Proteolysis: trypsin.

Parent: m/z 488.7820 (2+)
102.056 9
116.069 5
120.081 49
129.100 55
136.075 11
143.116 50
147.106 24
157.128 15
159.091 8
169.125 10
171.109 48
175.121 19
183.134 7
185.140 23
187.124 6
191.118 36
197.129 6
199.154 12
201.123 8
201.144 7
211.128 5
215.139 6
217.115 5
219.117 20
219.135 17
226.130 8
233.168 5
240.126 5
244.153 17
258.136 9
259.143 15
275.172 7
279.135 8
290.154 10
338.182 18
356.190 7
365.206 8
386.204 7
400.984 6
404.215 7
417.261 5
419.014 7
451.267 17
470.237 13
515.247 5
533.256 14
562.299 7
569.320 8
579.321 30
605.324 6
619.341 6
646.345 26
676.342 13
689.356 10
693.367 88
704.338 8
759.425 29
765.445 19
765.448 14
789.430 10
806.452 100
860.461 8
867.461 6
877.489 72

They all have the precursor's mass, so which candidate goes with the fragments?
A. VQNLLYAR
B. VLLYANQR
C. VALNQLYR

C, peptide VALNQLYR. Matches (b and y ions) = 2 for A, 2 for B and 7 for C.

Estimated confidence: confident, 99%
Explained peaks:
136.075: immonium Y
143.116: a2+
175.121: y1+
338.182: y2+
356.190: internal LNQ
451.267: y3+
562.299: y4-NH3+
579.321: y4+
676.342: y5-NH3+
693.367: y5+
789.430: y6-NH3+
806.452: y6+
860.461: y7-NH3+
877.489: y7+